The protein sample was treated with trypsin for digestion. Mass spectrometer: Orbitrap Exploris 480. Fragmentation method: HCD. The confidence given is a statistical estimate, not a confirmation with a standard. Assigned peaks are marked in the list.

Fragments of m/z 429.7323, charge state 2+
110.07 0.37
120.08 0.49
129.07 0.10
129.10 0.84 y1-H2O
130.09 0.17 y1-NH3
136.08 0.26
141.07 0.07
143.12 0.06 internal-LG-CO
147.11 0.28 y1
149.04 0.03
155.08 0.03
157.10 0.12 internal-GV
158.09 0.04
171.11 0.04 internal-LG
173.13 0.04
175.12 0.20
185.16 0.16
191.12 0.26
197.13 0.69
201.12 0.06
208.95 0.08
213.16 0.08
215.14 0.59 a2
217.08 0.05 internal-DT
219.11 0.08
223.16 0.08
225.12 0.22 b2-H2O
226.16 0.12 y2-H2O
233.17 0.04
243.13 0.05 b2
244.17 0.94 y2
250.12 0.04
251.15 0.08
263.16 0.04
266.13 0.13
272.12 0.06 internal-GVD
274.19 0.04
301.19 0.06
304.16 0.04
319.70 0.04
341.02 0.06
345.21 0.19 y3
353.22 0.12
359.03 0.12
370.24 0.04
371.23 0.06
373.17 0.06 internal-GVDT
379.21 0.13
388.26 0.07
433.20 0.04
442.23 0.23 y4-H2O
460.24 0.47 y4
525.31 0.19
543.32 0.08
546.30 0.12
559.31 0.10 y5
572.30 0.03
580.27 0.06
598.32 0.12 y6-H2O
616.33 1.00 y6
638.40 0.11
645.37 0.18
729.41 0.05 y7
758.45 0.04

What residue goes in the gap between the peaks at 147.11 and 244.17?
The match is proline (P): gap 97.06, residue mass 97.05.

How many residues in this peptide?
8 residues in total.

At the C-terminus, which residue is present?
Lysine, written K.

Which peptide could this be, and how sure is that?
1. ELGVDTPK | high, 99%

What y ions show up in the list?
y1, y2, y3, y4, y5, y6 and y7.

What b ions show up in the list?
b2.

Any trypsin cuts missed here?
Zero missed sites.